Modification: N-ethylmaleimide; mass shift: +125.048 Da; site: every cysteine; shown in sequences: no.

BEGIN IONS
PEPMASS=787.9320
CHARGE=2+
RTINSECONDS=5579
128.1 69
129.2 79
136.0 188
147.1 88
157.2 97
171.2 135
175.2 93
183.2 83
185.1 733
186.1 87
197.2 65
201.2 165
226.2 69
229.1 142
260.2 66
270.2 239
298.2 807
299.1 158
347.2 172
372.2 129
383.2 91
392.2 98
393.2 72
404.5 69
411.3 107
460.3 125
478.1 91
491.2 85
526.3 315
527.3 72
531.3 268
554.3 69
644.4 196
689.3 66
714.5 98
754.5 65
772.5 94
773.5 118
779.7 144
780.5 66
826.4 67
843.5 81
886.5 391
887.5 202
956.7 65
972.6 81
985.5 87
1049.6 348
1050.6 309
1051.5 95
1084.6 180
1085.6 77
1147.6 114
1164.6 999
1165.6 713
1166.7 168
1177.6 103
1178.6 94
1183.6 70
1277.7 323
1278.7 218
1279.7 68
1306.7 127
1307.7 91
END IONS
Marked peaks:
m/z 128.1: b1
m/z 136.0: imm. Y
m/z 157.2: a2 or y1-H2O
m/z 175.2: y1
m/z 185.1: b2
m/z 229.1: y2-NH3
m/z 270.2: a3
m/z 298.2: b3
m/z 347.2: y3
m/z 383.2: a4
m/z 411.3: b4
m/z 460.3: y4
m/z 526.3: b5
m/z 527.3: b5 isotope
m/z 531.3: y5
m/z 644.4: y6
m/z 689.3: b6
m/z 754.5: y7-H2O
m/z 772.5: y7
m/z 886.5: y8
m/z 887.5: y8 isotope
m/z 1049.6: y9
m/z 1147.6: y10-NH3
m/z 1164.6: y10
m/z 1165.6: y10 isotope
m/z 1277.7: y11
m/z 1278.7: y11 isotope
First choice: [Delta:H(2)C(2)]-TGLIDYNQLALTAR
Posterior probability: 0.85
PTMs: an acetaldehyde adduct on the N-terminus
Calculated monoisotopic mass: 1573.8464 Da
Share of listed intensity explained: 66%
Protein's organism: Homo sapiens
Residues whose order the peaks leave open: T12-A13

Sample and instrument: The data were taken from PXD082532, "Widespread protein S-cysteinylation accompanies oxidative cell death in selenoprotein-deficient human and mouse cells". The study covers Homo sapiens and Mus musculus. The study asks whether disrupting selenocysteine metabolism upstream of GPX4 drives oxidative cell death, measuring protein S-cysteinylation. PSTK-knockout human HT-1080 cells and Txnrd1-knockout mouse Pfa1 cells were treated with or without buthionine sulfoximine to deplete glutathione, in the presence of liproxstatin-1, and cysteinylated, NEM-capped and unmodified cysteines were quantified in the same run. In situ TCA precipitation, lysis with NEM thiol blocking, acetone re-precipitation, in-gel trypsin digestion; C18 nanoLC 130-min gradient, Orbitrap Fusion Lumos with FAIMS (-40/-55/-70 V), DDA with HCD and ion-trap MS2. Recorded for this sample: extract: in-gel tryptic digest. The protein sample was treated with trypsin for digestion. Instrument: Orbitrap Fusion Lumos; fragmentation: HCD. MS2 resolution: low (0.5 m/z tolerance).